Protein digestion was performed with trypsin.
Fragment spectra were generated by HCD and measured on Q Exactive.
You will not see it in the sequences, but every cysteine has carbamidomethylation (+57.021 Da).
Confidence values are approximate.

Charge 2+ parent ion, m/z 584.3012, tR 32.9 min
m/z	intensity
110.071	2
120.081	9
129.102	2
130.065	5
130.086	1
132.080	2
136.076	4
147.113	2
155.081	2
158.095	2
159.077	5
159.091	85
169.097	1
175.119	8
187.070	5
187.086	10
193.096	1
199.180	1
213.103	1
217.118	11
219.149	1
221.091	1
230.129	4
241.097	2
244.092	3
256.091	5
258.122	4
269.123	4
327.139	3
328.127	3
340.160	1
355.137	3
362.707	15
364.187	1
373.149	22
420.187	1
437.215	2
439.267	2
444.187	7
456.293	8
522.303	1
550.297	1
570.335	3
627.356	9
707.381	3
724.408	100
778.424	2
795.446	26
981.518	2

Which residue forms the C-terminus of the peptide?
Residue: arginine (R).

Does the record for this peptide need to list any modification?
No modifications to list.

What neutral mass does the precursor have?
The m/z less the proton mass (1.00728), all multiplied by 2, is 1166.588 Da.

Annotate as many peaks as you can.
y7 at 724.408; W immonium at 159.091; y8 at 795.446; b3 at 373.149; y7(2+) at 362.707; y6 at 627.356; y1 at 175.119; y4 at 456.293; b4 at 444.187; b2 at 187.070; a2 at 159.077; AW internal at 258.122; PGN internal at 269.123; AW-28 internal at 230.129; y7-17 at 707.381; b3-18 at 355.137; y5 at 570.335; y9 at 981.518; y4-17 at 439.267; PGNPA internal at 437.215; PG internal at 155.081; y8-17 at 778.424; PGNPAL internal at 550.297; AP internal at 169.097; APGN internal at 340.160

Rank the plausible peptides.
DAWAPGNPALR, probability 99%

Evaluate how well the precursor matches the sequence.
The error is +3.9 ppm, given a calculated m/z of 584.2989.

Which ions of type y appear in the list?
y1, y4, y5, y6, y7, y8 and y9.

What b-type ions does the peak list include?
b2, b3 and b4.